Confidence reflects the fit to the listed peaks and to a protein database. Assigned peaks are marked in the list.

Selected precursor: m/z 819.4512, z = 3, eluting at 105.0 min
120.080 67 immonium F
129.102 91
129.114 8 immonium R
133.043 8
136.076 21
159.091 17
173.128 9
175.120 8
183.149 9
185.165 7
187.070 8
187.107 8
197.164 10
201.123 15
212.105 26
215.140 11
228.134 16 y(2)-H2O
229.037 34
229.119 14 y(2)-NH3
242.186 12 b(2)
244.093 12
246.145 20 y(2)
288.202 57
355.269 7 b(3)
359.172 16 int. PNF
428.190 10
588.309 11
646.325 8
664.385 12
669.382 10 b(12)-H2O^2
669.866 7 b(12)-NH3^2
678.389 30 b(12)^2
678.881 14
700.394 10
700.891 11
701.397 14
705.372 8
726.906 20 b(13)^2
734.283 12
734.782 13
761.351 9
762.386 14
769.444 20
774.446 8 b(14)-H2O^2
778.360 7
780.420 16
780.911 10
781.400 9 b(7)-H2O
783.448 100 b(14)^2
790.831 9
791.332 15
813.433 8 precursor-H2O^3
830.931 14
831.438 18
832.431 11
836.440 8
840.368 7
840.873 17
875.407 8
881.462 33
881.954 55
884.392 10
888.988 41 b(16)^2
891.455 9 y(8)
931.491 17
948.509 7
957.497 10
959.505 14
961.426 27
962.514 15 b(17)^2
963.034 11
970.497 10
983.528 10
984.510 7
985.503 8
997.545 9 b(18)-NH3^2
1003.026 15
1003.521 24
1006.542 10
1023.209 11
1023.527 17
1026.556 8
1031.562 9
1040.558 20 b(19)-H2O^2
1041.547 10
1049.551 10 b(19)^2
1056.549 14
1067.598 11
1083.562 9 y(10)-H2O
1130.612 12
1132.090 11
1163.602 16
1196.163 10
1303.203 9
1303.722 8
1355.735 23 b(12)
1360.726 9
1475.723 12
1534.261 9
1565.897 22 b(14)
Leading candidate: KLLEGEESRISLPLPNFSSLNL
Match confidence: 90%
Mods: none
Formula: C110H182N28O35
Calculated monoisotopic mass: 2455.3322 Da
Error: -0.2 ppm
Intensity explained: 32%
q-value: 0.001
Measured neutral mass: 2455.332 Da
Peptide ends: one end was not made by the enzyme

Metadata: Sample species: Homo sapiens. The sample: material: frontal cortex; clinical group: Alzheimer's disease. The proteins underwent Lys-N digestion. Instrument: Orbitrap Eclipse (fragmentation by HCD).